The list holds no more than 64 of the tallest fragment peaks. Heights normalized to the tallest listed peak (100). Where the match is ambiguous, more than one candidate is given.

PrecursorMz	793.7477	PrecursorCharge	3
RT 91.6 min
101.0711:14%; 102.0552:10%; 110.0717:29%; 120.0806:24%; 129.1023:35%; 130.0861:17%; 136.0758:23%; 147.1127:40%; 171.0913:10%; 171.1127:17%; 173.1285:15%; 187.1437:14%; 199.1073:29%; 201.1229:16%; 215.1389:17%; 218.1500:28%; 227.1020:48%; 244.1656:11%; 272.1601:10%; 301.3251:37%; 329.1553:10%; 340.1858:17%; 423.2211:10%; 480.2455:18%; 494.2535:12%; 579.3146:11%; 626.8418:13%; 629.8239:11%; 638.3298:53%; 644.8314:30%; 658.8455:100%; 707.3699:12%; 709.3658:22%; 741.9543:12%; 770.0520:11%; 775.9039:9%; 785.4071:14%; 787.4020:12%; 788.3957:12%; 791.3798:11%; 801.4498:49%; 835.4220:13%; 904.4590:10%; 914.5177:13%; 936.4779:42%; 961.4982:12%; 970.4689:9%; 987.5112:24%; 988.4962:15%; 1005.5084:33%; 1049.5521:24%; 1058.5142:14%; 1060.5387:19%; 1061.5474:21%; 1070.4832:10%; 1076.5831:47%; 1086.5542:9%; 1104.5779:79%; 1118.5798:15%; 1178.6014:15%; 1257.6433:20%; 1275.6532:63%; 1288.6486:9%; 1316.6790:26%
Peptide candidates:
1. GSQQYRALTVPELTQQVFDAK	99%
Elemental formula: C105H167N29O34; Theoretical neutral mass: 2378.2230 Da; Precursor error: -0.7 ppm; Matched intensity: 59%; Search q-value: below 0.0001; Protein match: Tubulin beta-5 chain (Tubb5, P99024); Location: 277-297
Ions assigned: 101.0711 [immonium Q], 102.0552 [immonium E], 120.0806 [immonium F], 129.1023 [y1-H2O+], 130.0861 [y1-NH3+], 136.0758 [immonium Y], 147.1127 [y1+], 187.1437 [internal-LT-CO], 199.1073 [internal-PE-CO], 201.1229 [y2-NH3+], 215.1389 [internal-LT], 218.1500 [y2+], 227.1020 [internal-PE], 340.1858 [internal-PEL], 480.2455 [y4+], 494.2535 [b9-H2O++], 579.3146 [y5+], 629.8239 [y11-NH3++], 638.3298 [y11++], 707.3699 [y6+], 791.3798 [b7+], 835.4220 [y7+], 904.4590 [b8+], 936.4779 [y8+], 987.5112 [b9-H2O+], 1005.5084 [b9+], 1049.5521 [y9+], 1076.5831 [a10+], 1086.5542 [b10-H2O+], 1104.5779 [b10+], 1178.6014 [y10+], 1257.6433 [y11-H2O+], 1275.6532 [y11+]
Likely co-fragmented peptide: GLTPTGM(+15.99)LPSGVLSGGK [z=2] - 171.1127 [b2+], 272.1601 [b3+], 787.4020 [b8+], 801.4498 [y9+], 1118.5798 [y12+], 1316.6790 [y14+]

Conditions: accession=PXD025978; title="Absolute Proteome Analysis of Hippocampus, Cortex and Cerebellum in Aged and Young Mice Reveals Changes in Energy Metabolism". Species sampled: Mus musculus. Experimental condition: strain: C57BL/10J; extract: SDS lysate, MED FASP LysC and trypsin digest. The enzyme used for digestion was trypsin. Acquisition details: instrument Q Exactive HF, fragmentation HCD.